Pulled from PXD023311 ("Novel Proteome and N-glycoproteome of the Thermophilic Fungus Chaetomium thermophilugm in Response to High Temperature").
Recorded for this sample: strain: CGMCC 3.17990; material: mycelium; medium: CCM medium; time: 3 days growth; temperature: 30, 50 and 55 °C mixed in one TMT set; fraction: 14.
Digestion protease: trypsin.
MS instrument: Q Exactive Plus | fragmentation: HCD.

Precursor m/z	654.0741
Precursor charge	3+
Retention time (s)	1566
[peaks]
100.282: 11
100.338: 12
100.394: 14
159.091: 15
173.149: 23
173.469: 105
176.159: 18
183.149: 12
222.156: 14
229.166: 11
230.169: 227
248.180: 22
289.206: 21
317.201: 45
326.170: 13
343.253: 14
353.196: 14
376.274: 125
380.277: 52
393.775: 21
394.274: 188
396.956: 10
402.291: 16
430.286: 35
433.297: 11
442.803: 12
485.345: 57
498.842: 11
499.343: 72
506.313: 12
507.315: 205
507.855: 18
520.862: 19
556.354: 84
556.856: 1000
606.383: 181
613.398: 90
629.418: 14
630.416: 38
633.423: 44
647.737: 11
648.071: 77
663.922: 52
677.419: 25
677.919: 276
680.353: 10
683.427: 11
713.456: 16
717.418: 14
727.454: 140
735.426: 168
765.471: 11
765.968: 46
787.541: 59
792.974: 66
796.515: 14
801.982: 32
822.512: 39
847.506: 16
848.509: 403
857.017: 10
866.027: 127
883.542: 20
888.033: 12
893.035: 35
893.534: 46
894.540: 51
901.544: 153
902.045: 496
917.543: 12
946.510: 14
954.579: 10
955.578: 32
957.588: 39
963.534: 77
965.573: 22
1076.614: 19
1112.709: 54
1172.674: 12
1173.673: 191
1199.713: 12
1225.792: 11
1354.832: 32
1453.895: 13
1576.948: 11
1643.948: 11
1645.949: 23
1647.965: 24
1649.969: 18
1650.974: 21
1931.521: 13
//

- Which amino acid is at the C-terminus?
  Lysine, i.e. K.

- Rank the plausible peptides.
  [+229.1629]-SLK[+229.1629]PLDIEVMK[+229.1629], almost certain

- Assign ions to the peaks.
  y1+ 376.274; y2+ 507.315; y3+ 606.383; y4+ 735.426; y5+ 848.509; y6+ 963.534; y7+ 1076.614; y8+ 1173.673; y9++ 765.968; y10++ 822.512; b1+ 317.201; b2+ 430.286; b3+ 787.541; b3++ 394.274; b4++ 442.803; b5++ 499.343; b6+ 1112.709; b6++ 556.856; b7+ 1225.792; b7++ 613.398; b8+ 1354.832; b8++ 677.919; b9+ 1453.895; b9++ 727.454; b10++ 792.974; y4-H2O+ 717.418; y6-NH3+ 946.510; a1+ 289.206; a2+ 402.291; precursor-H2O+++ 648.071; internal PLD 326.170; internal K[+229.1629]PLD 683.427; cleaved tag 230.169

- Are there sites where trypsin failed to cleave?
  No, none.

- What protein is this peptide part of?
  Septin-like protein (CTHT_0032480, G0S572, Chaetomium thermophilum), residues 330 to 340.

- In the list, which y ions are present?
  y1, y2, y3, y4, y5, y6, y7, y8, y9 and y10.